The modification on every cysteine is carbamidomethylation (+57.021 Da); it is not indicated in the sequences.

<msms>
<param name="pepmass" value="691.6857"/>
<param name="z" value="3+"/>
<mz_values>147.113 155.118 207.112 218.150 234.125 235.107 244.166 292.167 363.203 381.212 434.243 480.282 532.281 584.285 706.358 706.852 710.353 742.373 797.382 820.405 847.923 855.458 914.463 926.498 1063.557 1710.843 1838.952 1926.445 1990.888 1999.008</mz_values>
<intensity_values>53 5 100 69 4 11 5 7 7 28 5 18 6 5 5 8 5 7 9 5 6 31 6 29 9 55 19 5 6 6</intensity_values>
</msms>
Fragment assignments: y1 +K (147.113) | y2 +A (218.150) | y3 +Y (381.212) | y4 +V (480.282) | y6 +FD (742.373) | y7 +I (855.458) | y8 +A (926.498) | y9 +H (1063.557) | y9^2+ (532.281) | y12^2+ +YGQ (706.358) | y14^2+ +DL (820.405) | y15 +A (1710.843) | y16 +K (1838.952) | b2 +AY (235.107) | b3 +K (363.203) | b4 +A (434.243) | b14^2+ (797.382) | a2 (207.112) | int. YK (292.167)
Peptide call: AYKADLYGQHAIFDVYAK (confidence 0.99)
PTMs: none | Formula: C98H141N23O27 | Explained intensity: 89% | Backbone bonds with an ion: 12 of 17 | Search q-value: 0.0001 | Source protein: 50S ribosomal protein L3 (rpl3p, A0A060HGI5) | Taxon: Nitrososphaera viennensis | Residues whose order the peaks leave open: A1-Y2, D5-L6, Y7-Q9, F13-D14

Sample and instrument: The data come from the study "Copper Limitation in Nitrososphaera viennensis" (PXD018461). This one is from Nitrososphaera viennensis EN76. Recorded for this sample: strain: EN76; material: cells; treatment: copper limitation (TETA chelator); time: 13 days; extract: TRIzol protein extract. Digestion: trypsin. The mass spectrometer was Q Exactive Plus. Fragment peaks have been charge-reduced to 1+ wherever their charge could be determined.